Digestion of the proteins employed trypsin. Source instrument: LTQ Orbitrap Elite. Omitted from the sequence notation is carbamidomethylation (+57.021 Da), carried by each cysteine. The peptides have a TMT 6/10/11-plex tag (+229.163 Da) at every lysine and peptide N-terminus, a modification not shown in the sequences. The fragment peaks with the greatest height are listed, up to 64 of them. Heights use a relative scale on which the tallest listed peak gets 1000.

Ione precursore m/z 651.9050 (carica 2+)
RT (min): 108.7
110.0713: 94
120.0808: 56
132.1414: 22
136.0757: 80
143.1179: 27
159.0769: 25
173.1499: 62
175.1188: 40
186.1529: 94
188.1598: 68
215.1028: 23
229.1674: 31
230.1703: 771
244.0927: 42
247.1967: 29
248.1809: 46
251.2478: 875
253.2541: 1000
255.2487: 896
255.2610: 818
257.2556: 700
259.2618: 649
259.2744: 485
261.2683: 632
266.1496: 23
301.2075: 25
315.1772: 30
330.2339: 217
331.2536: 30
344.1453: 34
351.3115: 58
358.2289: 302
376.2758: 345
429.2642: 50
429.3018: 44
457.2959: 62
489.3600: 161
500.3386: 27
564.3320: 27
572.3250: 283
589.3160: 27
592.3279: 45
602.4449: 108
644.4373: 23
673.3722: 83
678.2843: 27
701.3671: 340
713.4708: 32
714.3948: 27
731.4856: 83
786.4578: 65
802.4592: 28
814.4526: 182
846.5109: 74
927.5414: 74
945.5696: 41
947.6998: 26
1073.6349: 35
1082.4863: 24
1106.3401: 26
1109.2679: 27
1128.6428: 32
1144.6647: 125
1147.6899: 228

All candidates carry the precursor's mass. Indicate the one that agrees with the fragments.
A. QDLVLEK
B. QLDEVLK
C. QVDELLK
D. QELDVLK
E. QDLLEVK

C, sequence QVDELLK. Ion types: b and y; matched: 4 for A, 6 for B, 11 for C, 6 for D and 4 for E.

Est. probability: 98%
Fragment assignments:
230.1703 intact tag
376.2758 y1+
701.3671 b4+
358.2289 b1+
572.3250 b3+
330.2339 a1+
814.4526 b5+
489.3600 y2+
602.4449 y3+
673.3722 a4+
731.4856 y4+
846.5109 y5+
927.5414 b6+
786.4578 a5+
457.2959 b2+
429.3018 a2+
344.1453 internal VDE
713.4708 y4-H2O+